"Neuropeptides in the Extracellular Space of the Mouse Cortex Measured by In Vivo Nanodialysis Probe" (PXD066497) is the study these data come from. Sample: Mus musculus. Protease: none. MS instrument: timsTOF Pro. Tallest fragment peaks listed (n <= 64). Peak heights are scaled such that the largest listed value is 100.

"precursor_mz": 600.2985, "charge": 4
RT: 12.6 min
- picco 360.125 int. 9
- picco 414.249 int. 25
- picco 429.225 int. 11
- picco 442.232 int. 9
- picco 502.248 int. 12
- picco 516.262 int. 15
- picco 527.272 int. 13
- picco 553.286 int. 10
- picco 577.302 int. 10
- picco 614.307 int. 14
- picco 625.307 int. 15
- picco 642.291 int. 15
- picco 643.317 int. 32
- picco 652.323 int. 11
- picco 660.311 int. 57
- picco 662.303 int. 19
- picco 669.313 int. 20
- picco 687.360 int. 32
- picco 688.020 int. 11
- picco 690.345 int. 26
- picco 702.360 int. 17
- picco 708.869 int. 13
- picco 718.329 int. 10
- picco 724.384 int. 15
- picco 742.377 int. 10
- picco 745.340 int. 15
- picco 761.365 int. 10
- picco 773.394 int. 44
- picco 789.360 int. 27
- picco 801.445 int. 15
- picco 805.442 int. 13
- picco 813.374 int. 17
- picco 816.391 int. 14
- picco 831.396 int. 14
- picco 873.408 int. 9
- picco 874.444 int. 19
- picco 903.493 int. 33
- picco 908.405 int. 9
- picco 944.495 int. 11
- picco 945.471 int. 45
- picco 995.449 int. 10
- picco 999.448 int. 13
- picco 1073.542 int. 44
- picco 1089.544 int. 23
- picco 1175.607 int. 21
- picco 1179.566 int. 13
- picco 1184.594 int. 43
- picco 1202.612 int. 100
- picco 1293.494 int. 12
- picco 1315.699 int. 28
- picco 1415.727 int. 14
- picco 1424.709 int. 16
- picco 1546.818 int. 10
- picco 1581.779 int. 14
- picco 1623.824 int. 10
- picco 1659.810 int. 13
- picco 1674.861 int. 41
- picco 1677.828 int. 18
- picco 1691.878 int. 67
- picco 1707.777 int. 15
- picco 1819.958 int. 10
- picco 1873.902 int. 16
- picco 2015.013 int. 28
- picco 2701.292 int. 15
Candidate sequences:
- REKMDLTAKELTEEKETAFE (confidence 90%)
Calculated mass: 2397.1734 Da; Explained intensity: 33%; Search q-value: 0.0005; From protein: Malate dehydrogenase, cytoplasmic (Mdh1, P14152); Measured neutral mass: 2397.165 Da
Peaks accounted for:
- picco 360.125 int. 9 unassigned
- picco 414.249 int. 25 b3
- picco 429.225 int. 11 unassigned
- picco 442.232 int. 9 unassigned
- picco 502.248 int. 12 unassigned
- picco 516.262 int. 15 unassigned
- picco 527.272 int. 13 b4-H2O
- picco 553.286 int. 10 unassigned
- picco 577.302 int. 10 unassigned
- picco 614.307 int. 14 unassigned
- picco 625.307 int. 15 unassigned
- picco 642.291 int. 15 b5-H2O
- picco 643.317 int. 32 unassigned
- picco 652.323 int. 11 unassigned
- picco 660.311 int. 57 b5
- picco 662.303 int. 19 unassigned
- picco 669.313 int. 20 unassigned
- picco 687.360 int. 32 unassigned
- picco 688.020 int. 11 unassigned
- picco 690.345 int. 26 unassigned
- picco 702.360 int. 17 unassigned
- picco 708.869 int. 13 b12^2+
- picco 718.329 int. 10 unassigned
- picco 724.384 int. 15 unassigned
- picco 742.377 int. 10 unassigned
- picco 745.340 int. 15 unassigned
- picco 761.365 int. 10 unassigned
- picco 773.394 int. 44 b6
- picco 789.360 int. 27 unassigned
- picco 801.445 int. 15 unassigned
- picco 805.442 int. 13 unassigned
- picco 813.374 int. 17 unassigned
- picco 816.391 int. 14 unassigned
- picco 831.396 int. 14 unassigned
- picco 873.408 int. 9 unassigned
- picco 874.444 int. 19 b7
- picco 903.493 int. 33 unassigned
- picco 908.405 int. 9 unassigned
- picco 944.495 int. 11 unassigned
- picco 945.471 int. 45 b8
- picco 995.449 int. 10 unassigned
- picco 999.448 int. 13 unassigned
- picco 1073.542 int. 44 unassigned
- picco 1089.544 int. 23 unassigned
- picco 1175.607 int. 21 unassigned
- picco 1179.566 int. 13 unassigned
- picco 1184.594 int. 43 b10-H2O
- picco 1202.612 int. 100 b10
- picco 1293.494 int. 12 unassigned
- picco 1315.699 int. 28 b11
- picco 1415.727 int. 14 unassigned
- picco 1424.709 int. 16 unassigned
- picco 1546.818 int. 10 unassigned
- picco 1581.779 int. 14 unassigned
- picco 1623.824 int. 10 unassigned
- picco 1659.810 int. 13 unassigned
- picco 1674.861 int. 41 unassigned
- picco 1677.828 int. 18 unassigned
- picco 1691.878 int. 67 unassigned
- picco 1707.777 int. 15 unassigned
- picco 1819.958 int. 10 unassigned
- picco 1873.902 int. 16 unassigned
- picco 2015.013 int. 28 b17-H2O
- picco 2701.292 int. 15 unassigned